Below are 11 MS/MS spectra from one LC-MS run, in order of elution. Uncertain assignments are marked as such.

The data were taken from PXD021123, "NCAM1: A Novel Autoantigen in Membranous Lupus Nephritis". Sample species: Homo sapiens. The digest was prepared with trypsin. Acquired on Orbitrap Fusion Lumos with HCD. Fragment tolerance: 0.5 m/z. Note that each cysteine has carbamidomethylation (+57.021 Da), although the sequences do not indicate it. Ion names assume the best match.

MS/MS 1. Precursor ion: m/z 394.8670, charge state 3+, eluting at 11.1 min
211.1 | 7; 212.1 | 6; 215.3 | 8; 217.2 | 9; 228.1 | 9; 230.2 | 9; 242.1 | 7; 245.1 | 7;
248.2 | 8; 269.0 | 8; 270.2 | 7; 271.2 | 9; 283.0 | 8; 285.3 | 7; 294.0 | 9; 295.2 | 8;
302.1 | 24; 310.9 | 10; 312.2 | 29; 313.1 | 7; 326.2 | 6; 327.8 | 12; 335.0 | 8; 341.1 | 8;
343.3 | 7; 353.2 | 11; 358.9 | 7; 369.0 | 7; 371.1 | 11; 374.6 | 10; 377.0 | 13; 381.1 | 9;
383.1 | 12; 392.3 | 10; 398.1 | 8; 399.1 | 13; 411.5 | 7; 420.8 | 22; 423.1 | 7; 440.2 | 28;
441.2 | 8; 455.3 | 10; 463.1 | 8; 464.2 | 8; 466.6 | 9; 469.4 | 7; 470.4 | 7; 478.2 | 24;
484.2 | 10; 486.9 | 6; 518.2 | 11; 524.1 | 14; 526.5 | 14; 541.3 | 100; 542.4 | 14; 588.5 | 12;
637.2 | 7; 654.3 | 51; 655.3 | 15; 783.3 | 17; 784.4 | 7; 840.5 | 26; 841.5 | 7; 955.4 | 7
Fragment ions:
312.2 → y2 +HR
440.2 → y3 +Q
541.3 → y4 +T
271.2 → y4++
654.3 → y5 +I
327.8 → y5++
783.3 → y6 +E
392.3 → y6++
840.5 → y7 +G
420.8 → y7++
955.4 → y8 +N[+0.9840]
478.2 → y8++
228.1 → b2 +LN
211.1 → b2-NH3
441.2 → y3 isotope
542.4 → y4 isotope
655.3 → y5 isotope
784.4 → y6 isotope
841.5 → y7 isotope
Rank 1: LNN[+0.9840]GEITQHR
Chance of being right: 98%
Modified residues: deamidation on N3
Backbone bonds with an ion: 7 of 9
Residues whose order the peaks leave open: L1-N2, H9-R10

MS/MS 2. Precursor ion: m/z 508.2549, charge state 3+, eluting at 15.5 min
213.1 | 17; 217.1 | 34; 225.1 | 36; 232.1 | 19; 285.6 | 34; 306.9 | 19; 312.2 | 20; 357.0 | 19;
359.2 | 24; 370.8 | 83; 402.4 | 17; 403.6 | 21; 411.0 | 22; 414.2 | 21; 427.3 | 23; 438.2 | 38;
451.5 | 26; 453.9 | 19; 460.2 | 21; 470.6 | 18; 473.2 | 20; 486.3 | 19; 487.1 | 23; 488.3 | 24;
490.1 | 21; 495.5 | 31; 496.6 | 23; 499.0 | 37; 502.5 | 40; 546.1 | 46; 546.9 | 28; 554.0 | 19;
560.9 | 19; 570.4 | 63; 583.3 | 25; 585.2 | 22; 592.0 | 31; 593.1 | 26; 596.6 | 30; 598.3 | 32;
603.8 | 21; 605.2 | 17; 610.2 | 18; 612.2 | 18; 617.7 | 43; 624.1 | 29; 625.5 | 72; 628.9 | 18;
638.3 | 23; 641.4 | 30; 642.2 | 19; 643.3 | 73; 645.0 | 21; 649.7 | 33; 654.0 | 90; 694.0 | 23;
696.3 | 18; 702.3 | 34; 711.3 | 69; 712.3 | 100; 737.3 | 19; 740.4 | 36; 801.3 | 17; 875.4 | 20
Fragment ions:
232.1 → y2 +GR
473.2 → y4 +VK[+14.0157]
570.4 → y5 +P
641.4 → y6 +A
712.3 → y7 +A
875.4 → y8 +Y
438.2 → y8++
546.1 → y10++ +TD
625.5 → y12++ +GT
654.0 → y13++ +G
711.3 → y14++ +D
217.1 → b2 +TD
414.2 → b5-H2O
502.5 → precursor-H2O+++
Rank 1: TDGGTTDYAAPVK[+14.0157]GR
Chance of being right: 85%
Modified residues: methylation on K13
Backbone bonds with an ion: 10 of 14
Residues whose order the peaks leave open: G4-T5, T6-D7, V12-K13, G14-R15

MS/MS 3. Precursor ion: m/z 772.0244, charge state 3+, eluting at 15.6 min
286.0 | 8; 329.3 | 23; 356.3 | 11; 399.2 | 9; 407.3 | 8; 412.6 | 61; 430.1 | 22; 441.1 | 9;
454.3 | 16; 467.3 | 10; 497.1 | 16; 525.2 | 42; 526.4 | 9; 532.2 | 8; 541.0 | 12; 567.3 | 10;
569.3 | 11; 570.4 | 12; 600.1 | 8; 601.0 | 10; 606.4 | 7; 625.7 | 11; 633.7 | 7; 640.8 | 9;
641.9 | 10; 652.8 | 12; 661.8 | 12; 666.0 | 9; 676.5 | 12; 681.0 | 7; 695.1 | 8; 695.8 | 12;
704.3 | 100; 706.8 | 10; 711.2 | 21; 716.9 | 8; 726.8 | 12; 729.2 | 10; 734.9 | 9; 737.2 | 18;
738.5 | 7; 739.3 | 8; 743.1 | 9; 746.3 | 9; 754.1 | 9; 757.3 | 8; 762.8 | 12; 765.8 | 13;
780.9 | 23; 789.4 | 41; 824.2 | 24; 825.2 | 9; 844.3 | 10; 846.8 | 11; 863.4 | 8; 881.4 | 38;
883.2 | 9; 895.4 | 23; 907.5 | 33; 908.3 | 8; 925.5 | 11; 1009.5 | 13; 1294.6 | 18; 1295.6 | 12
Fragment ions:
329.3 → y3 +GPR
541.0 → y5 +PD
711.2 → y7 +P[+15.9949]G
356.3 → y7++
824.2 → y8 +P[+15.9949]
412.6 → y8++
881.4 → y9 +G
1294.6 → y13
704.3 → y14++ +P[+15.9949]
789.4 → y16++ +P[+15.9949]G
846.8 → y17++ +D
895.4 → y18++ +P
525.2 → b5
737.2 → b7 +PD
907.5 → b9 +P[+15.9949]G
454.3 → b9++
567.3 → b11++ +P[+15.9949]P[+15.9949]
746.3 → b15++
863.4 → y9-H2O
1009.5 → y10 or y20++
526.4 → b5 isotope
825.2 → y8 isotope
908.3 → b9 isotope
1295.6 → y13 isotope
Rank 1: APKDIPDP[+15.9949]GP[+15.9949]P[+15.9949]GDQGP[+15.9949]P[+15.9949]GPDGPR
Chance of being right: 70%

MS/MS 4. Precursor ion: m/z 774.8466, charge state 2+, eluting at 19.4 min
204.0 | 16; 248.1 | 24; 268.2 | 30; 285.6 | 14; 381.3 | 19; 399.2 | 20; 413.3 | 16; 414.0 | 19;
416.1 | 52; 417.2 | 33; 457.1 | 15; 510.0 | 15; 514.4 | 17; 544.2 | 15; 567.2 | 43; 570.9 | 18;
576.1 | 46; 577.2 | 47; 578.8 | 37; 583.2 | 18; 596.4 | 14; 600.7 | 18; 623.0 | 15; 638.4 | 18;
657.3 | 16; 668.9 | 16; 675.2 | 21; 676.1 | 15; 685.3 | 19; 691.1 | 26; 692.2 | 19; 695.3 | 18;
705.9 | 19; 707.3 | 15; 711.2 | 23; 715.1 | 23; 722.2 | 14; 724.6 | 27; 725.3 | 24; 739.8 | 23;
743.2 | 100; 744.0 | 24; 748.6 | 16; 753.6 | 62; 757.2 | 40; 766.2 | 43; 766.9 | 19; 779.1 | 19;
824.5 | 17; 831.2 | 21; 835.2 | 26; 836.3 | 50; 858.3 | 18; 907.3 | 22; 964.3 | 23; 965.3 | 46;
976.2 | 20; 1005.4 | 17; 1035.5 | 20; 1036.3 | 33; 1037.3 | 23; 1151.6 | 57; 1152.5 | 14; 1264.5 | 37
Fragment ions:
248.1 → y2 +TK
416.1 → y4 +PA
576.1 → y5 +C
691.1 → y6 +N[+0.9840]
835.2 → y8 +GS
964.3 → y9 +E
399.2 → b4
858.3 → b9
567.2 → b6-H2O
Rank 1: TPSLDAEGSN[+0.9840]CPATK
Chance of being right: 95%
Modified residues: deamidation on N10
Backbone bonds with an ion: 7 of 14
Residues whose order the peaks leave open: T1-L4, D5-A6, G8-S9, P12-A13, T14-K15

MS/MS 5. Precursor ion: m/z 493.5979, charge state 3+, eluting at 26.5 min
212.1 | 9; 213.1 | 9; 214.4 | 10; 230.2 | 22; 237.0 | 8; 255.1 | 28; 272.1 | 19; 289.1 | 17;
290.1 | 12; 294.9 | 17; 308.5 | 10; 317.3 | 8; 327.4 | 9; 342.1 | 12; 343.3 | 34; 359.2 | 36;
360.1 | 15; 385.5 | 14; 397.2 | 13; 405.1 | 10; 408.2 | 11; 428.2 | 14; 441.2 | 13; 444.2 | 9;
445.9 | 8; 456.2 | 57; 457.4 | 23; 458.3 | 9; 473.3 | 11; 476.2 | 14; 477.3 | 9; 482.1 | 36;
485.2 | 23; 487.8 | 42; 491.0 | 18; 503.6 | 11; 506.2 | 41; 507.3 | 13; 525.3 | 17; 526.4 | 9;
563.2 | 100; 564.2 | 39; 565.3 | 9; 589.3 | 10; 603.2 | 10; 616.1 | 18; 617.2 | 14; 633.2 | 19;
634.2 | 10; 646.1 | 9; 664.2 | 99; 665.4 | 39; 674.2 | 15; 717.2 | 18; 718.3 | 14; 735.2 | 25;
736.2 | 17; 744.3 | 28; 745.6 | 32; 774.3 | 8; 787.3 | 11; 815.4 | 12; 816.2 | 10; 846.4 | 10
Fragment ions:
272.1 → y2 +PR
359.2 → y3 +S
506.2 → y4 +F
563.2 → y5 +G
664.2 → y6 +T
735.2 → y7 +A
230.2 → b2 +SK[+14.0157]
343.3 → b3 +L
456.2 → b4 +I
744.3 → b6 +CQ
815.4 → b7 +A
408.2 → b7++
212.1 → b2-H2O
457.4 → b4 isotope
507.3 → y4 isotope
564.2 → y5 isotope
665.4 → y6 isotope
Rank 1: SK[+14.0157]LICQATGFSPR
Chance of being right: 90%
Modified residues: methylation on K2
Backbone bonds with an ion: 9 of 12
Residues whose order the peaks leave open: S1-K2, C5-Q6, P12-R13

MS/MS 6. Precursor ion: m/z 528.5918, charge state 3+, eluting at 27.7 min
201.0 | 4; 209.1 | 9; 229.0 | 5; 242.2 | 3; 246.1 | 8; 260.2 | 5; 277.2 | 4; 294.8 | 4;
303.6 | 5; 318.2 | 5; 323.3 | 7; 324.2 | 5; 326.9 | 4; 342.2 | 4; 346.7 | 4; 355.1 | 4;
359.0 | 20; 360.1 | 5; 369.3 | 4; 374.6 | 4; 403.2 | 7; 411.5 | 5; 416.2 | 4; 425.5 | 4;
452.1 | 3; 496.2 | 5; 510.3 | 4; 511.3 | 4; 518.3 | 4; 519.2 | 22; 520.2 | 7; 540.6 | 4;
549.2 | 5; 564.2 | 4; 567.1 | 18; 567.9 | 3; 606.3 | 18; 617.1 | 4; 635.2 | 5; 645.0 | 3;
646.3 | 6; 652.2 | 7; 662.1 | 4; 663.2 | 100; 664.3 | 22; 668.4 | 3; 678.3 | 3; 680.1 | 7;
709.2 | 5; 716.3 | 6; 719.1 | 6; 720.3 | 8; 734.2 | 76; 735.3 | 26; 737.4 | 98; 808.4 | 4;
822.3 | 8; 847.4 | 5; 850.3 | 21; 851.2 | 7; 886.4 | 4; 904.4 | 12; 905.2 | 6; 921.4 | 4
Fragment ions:
246.1 → y2 +AR
359.0 → y3 +L
519.2 → y4 +C
606.3 → y5 +S
663.2 → y6 +G
734.2 → y7 +A
847.4 → y8 +L
904.4 → y9 +G
209.1 → b2 +AH
452.1 → b4 +N[+0.9840]Q
567.1 → b5 +D
680.1 → b6 +L
737.4 → b7 +G
850.3 → b8 +L
921.4 → b9 +A
720.3 → b7-NH3
360.1 → y3 isotope
520.2 → y4 isotope
567.9 → b5 isotope
664.3 → y6 isotope
735.3 → y7 isotope
851.2 → b8 isotope
905.2 → y9 isotope
Rank 1: AHN[+0.9840]QDLGLAGSCLAR
Chance of being right: 80%
Could also be: AHNQ[+0.9840]DLGLAGSCLAR (prob. 20%)
Positional isomers that this scan does not fully resolve.

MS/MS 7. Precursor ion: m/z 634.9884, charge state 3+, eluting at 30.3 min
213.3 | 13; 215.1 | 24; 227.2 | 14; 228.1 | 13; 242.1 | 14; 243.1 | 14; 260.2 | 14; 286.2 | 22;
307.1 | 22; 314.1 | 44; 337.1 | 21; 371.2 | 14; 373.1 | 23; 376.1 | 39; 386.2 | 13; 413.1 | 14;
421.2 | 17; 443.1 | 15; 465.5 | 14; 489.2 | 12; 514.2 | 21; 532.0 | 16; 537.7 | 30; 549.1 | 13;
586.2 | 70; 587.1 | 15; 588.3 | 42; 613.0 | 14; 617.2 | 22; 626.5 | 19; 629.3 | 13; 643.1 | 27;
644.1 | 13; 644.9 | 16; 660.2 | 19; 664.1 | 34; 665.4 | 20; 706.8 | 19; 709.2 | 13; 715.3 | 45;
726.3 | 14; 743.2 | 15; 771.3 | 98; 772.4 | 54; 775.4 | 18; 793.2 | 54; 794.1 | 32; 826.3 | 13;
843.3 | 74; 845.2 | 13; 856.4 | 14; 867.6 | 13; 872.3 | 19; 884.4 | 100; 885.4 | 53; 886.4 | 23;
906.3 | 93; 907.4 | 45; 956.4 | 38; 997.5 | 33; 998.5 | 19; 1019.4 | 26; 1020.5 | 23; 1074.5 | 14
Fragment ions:
307.1 → y2 +CK
421.2 → y3 +N
549.1 → y4 +Q
664.1 → y5 +D
793.2 → y6 +E
906.3 → y7 +L
1019.4 → y8 +I
242.1 → b2 +KL
371.2 → b3 +E
514.2 → b4 +E[+14.0157]
771.3 → b6 +EQ
386.2 → b6++
884.4 → b7 +I
997.5 → b8 +I
772.4 → b6 isotope
794.1 → y6 isotope
885.4 → b7 isotope
907.4 → y7 isotope
998.5 → b8 isotope
Rank 1: KLEE[+14.0157]EQIILEDQNCK
Chance of being right: 30%
Could also be: K[+14.0157]LEEEQIILEDQNCK (prob. 30%); KLE[+14.0157]EEQIILEDQNCK (prob. 15%); KLEEE[+14.0157]QIILEDQNCK (prob. 10%)
Positional isomers that this scan does not fully resolve.

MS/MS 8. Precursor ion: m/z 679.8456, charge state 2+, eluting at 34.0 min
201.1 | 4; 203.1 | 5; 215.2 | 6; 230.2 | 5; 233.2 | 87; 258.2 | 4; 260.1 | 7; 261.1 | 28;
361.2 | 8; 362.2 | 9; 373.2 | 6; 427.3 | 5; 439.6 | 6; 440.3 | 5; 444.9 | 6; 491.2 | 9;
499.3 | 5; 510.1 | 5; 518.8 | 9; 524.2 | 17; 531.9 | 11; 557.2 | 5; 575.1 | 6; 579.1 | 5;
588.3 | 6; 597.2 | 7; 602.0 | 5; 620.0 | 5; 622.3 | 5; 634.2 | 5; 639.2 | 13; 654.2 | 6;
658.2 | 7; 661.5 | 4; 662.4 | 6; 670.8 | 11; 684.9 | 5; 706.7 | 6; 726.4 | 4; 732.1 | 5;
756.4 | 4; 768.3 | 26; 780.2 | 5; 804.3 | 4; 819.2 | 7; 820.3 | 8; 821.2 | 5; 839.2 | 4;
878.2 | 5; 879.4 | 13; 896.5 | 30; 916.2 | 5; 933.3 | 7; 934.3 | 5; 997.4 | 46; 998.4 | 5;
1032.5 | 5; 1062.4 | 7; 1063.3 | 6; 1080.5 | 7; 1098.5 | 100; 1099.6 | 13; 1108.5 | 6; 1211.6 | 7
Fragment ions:
260.1 → y2 +LK
361.2 → y3 +T
524.2 → y4 +Y
639.2 → y5 +D
768.3 → y6 +E
896.5 → y7 +Q
997.4 → y8 +T
499.3 → y8++
1098.5 → y9 +T
1211.6 → y10 +L
261.1 → b2 +FL
362.2 → b3 +T
998.4 → b8
622.3 → y5-NH3
879.4 → y7-NH3
1080.5 → y9-H2O
233.2 → a2
670.8 → precursor-H2O++
1099.6 → y9 isotope
Rank 1: FLTTQEDYTLK
Chance of being right: 99%
Modified residues: none
Backbone bonds with an ion: 9 of 10
Residues whose order the peaks leave open: L10-K11

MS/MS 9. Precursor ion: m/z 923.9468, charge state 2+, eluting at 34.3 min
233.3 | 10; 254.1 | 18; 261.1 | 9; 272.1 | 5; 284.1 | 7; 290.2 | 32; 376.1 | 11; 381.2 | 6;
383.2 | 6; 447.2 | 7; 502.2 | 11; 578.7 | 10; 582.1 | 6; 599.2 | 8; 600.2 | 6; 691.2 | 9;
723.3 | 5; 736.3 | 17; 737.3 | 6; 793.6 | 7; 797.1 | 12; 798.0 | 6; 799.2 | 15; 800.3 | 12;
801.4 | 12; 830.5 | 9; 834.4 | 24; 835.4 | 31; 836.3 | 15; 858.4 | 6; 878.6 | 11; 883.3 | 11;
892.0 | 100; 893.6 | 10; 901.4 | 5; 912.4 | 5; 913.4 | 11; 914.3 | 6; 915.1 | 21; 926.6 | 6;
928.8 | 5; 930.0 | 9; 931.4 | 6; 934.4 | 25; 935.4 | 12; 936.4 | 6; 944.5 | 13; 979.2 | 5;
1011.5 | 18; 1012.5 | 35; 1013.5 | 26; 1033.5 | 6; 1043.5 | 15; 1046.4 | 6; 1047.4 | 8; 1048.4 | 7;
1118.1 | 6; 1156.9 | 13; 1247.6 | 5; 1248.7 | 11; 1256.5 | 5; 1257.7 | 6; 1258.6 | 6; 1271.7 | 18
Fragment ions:
290.2 → y2 +E[+14.0157]K
502.2 → y4 +PD
830.5 → y7 +TAR
944.5 → y8 +N
1043.5 → y9 +V
578.7 → y10++ +I
1271.7 → y11 +D
736.3 → y13++ +AE
261.1 → b2 +M[+15.9949]L
376.1 → b3 +D
447.2 → b4 +A
691.2 → b6 +ED
272.1 → y2-H2O
926.6 → y8-H2O
233.3 → a2
915.1 → precursor-H2O++
Rank 1: M[+15.9949]LDAEDIVNTARPDE[+14.0157]K
Chance of being right: 70%
Could also be: M[+15.9949]LDAEDIVNTARPDEK[+14.0157] (prob. 20%)
Positional isomers that this scan does not fully resolve.

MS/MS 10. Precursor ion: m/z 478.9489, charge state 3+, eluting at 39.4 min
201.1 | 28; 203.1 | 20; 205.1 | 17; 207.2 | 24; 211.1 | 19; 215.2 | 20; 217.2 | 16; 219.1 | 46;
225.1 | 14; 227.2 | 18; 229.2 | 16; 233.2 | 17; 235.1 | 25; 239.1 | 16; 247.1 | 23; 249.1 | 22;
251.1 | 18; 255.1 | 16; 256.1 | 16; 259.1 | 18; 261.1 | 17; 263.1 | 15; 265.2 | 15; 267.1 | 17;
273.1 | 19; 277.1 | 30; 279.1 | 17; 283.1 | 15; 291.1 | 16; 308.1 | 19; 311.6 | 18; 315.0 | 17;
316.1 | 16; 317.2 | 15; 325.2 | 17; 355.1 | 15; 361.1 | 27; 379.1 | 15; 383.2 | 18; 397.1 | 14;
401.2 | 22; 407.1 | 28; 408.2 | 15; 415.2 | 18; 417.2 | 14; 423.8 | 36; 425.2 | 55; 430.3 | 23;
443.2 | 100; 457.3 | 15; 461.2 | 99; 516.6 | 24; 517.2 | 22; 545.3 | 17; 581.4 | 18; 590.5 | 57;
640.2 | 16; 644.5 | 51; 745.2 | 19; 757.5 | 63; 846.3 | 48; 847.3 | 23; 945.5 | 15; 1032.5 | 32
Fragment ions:
430.3 → y3 +LK[+14.0157]R
545.3 → y4 +D
644.5 → y5 +V
846.3 → y7 +TT
423.8 → y7++
945.5 → y8 +V
1032.5 → y9 +S
590.5 → y10++ +F
640.2 → y11++ +V
256.1 → b3 +GVV
847.3 → y7 isotope
Rank 1: GVVFSVTTVDLK[+14.0157]R
Chance of being right: 85%
Modified residues: methylation on K12
Backbone bonds with an ion: 8 of 12
Residues whose order the peaks leave open: G1-V2, L11-R13

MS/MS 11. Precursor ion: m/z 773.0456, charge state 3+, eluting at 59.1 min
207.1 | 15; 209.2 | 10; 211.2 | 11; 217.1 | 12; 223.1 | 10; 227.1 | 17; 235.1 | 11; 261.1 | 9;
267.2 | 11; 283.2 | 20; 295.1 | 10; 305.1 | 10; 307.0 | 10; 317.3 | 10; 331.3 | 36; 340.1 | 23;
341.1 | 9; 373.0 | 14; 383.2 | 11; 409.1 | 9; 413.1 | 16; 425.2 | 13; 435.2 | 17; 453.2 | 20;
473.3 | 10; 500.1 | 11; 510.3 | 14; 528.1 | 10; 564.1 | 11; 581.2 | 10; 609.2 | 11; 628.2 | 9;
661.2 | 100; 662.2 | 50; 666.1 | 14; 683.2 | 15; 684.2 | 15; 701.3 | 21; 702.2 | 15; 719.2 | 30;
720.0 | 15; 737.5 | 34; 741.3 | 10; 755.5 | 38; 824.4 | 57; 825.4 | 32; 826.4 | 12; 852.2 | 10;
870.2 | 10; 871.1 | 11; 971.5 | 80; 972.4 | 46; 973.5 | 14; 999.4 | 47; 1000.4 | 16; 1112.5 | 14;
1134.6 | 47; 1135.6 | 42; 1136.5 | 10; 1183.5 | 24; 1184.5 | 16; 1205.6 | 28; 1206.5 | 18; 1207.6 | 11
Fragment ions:
435.2 → y3 +LFR
564.1 → y4 +E
661.2 → y5 +P
331.3 → y5++
824.4 → y6 +Y
971.5 → y7 +F
1134.6 → y8 +Y
1205.6 → y9 +A
227.1 → b2 +EP
999.4 → b9
500.1 → b9++
1112.5 → b10 +L
1183.5 → b11 +A
305.1 → y2-NH3
340.1 → b3-H2O
453.2 → b4-H2O
510.3 → b5-H2O
662.2 → y5 isotope
825.4 → y6 isotope
972.4 → y7 isotope
1000.4 → b9 isotope
1135.6 → y8 isotope
1184.5 → b11 isotope
1206.5 → y9 isotope
Rank 1: EPMIGVN[+0.9840]QELAYFYPELFR
Chance of being right: 55%
Could also be: EPMIGVNQ[+0.9840]ELAYFYPELFR (prob. 45%)
Positional isomers that this scan does not fully resolve.